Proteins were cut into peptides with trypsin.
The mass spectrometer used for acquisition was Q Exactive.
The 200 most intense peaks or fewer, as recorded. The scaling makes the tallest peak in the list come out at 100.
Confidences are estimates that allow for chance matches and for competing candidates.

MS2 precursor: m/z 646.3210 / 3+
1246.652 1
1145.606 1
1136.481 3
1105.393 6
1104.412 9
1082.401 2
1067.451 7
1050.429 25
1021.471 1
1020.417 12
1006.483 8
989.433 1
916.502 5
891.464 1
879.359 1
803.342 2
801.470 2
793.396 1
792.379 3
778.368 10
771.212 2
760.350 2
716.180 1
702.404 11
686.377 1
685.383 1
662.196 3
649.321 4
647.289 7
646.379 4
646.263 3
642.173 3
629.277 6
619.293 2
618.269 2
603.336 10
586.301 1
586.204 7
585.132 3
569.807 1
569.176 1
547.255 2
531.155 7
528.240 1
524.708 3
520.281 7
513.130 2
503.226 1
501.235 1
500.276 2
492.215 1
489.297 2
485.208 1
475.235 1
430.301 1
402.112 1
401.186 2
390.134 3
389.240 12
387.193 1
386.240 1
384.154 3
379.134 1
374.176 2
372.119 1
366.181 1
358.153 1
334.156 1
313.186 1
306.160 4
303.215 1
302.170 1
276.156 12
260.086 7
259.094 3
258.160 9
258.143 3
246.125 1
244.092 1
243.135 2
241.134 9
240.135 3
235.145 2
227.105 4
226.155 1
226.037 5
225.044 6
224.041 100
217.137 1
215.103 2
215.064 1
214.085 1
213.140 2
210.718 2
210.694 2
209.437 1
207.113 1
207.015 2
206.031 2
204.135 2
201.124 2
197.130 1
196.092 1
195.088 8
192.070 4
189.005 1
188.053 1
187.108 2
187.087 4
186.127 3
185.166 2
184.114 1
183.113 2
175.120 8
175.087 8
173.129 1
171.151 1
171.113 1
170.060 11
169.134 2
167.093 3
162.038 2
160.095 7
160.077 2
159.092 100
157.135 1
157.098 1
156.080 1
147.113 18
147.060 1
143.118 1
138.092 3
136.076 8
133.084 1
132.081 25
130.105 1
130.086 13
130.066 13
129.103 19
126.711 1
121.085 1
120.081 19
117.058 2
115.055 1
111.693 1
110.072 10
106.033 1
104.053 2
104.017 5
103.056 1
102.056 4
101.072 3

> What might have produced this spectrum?
FWGHYTTQDVVNWKR
Certainty: 0.99

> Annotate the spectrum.
immonium Q at 101.072; immonium H at 110.072; immonium F at 120.081; immonium F iso1 at 121.085; immonium Y at 136.076; immonium W at 159.092; immonium W iso1 at 160.095; y1 at 175.120; y4^2 at 302.170; y2 at 303.215; a2 at 306.160; VVN internal at 313.186; b2 at 334.156; GHY internal at 358.153; y3 at 489.297; HYTT internal at 503.226; b4 at 528.240; y4-NH3 at 586.301; y4 at 603.336; b10^2 at 618.269; y5-NH3 at 685.383; y5 at 702.404; y13-H2O^2 at 793.396; y6 at 801.470; y7 at 916.502; b8 at 1021.471; b9 at 1136.481; y9 at 1145.606; y10 at 1246.652

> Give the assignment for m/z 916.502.
The peak at m/z 916.502 is y7: the last 7 residues (DVVNWKR), charge 1+.

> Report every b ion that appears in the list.
b2, b4, b8, b9 and b10.